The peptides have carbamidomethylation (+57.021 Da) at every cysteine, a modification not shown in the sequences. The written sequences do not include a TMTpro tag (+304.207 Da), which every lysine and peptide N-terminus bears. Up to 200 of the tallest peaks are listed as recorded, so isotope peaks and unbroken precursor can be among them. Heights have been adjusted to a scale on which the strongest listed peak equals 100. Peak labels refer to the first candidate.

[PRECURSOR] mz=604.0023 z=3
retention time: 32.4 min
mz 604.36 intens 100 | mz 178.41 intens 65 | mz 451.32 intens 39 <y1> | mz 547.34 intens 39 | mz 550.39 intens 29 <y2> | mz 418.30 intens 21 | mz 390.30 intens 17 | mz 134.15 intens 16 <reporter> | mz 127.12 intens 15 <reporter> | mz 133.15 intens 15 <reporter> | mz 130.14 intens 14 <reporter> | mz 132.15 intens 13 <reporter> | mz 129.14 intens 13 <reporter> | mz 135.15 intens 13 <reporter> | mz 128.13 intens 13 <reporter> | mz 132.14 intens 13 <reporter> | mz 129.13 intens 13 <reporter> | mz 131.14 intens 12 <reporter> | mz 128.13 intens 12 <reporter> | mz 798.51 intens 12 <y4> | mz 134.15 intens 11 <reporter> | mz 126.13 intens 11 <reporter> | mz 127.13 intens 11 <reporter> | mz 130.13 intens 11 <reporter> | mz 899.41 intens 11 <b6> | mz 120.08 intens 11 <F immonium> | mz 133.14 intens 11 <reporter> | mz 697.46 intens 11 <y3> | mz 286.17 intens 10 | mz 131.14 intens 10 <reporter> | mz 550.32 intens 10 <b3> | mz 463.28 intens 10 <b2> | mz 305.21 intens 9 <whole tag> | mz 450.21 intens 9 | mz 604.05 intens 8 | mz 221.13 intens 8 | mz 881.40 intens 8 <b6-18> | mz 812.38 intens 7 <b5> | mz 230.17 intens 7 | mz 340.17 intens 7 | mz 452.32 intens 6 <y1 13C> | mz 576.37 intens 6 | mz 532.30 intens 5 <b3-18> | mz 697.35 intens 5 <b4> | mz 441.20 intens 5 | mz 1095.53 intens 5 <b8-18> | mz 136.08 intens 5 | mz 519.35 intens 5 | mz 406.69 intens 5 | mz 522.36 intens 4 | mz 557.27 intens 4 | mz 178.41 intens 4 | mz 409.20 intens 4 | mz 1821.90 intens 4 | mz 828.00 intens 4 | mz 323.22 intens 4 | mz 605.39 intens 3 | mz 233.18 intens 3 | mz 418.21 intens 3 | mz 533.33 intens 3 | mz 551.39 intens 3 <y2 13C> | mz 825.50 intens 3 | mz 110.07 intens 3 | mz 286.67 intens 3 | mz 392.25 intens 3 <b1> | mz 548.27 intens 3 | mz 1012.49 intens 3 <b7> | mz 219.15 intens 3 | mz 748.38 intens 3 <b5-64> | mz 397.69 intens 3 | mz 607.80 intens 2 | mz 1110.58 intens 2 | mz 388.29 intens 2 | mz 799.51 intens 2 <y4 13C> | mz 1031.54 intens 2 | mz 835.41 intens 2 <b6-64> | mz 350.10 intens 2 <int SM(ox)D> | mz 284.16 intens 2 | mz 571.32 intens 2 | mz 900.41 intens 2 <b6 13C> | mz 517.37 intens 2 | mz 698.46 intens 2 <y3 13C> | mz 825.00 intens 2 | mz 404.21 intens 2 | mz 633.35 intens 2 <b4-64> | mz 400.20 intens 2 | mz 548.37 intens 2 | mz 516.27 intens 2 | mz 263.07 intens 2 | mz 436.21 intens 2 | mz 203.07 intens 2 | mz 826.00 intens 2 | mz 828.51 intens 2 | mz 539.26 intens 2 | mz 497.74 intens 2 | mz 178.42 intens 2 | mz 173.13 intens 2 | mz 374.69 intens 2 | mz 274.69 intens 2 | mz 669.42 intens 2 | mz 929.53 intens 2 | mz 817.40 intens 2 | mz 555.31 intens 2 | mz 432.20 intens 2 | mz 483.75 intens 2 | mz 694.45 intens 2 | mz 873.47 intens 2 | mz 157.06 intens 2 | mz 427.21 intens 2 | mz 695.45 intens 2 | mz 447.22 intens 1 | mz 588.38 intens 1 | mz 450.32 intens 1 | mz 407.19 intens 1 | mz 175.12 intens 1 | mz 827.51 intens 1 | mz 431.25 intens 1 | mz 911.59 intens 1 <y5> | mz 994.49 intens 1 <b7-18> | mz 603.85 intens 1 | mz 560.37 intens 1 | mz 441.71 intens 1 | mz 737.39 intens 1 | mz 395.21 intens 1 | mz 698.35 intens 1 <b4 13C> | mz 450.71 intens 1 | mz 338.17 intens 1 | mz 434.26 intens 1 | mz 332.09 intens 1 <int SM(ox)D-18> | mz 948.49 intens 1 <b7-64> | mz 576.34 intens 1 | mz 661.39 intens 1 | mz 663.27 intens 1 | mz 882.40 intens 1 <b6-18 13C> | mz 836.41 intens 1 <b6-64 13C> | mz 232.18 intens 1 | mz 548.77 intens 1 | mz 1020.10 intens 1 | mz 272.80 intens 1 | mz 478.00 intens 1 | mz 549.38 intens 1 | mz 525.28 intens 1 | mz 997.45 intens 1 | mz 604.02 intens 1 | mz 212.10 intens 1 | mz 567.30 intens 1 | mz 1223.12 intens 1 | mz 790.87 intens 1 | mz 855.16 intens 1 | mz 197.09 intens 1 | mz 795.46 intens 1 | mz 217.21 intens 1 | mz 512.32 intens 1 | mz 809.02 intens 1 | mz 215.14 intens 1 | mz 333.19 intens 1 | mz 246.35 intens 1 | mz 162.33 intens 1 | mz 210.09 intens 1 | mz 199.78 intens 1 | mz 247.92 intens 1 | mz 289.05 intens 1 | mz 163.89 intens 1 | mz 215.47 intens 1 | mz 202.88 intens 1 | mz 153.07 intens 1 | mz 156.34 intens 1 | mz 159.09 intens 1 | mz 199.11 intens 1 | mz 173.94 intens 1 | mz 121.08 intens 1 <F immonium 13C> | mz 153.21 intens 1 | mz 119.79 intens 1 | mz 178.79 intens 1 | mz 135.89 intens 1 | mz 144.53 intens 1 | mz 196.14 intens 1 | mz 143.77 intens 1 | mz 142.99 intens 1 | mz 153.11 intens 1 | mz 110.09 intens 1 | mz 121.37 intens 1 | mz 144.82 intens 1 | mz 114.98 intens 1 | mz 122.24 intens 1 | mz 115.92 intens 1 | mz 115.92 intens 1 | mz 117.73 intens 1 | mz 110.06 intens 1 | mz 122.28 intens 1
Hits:
- SASM(ox)DSLTFVK (prob. 99%)
Elemental formula: C67[13C]14H134N14[15N]4O25S; Calculated mass: 1808.9839 Da; Mass error: +0.6 ppm; Bonds covered: 10 of 10; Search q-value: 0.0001; Source protein: Carnitine O-acetyltransferase (CRAT, P43155); Residues: 470-480; Organism: Homo sapiens; Observed mass: 1808.985 Da

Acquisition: In terms of species, the sample is from Homo sapiens. Digested with trypsin. These are HCD spectra acquired on Orbitrap Fusion Lumos.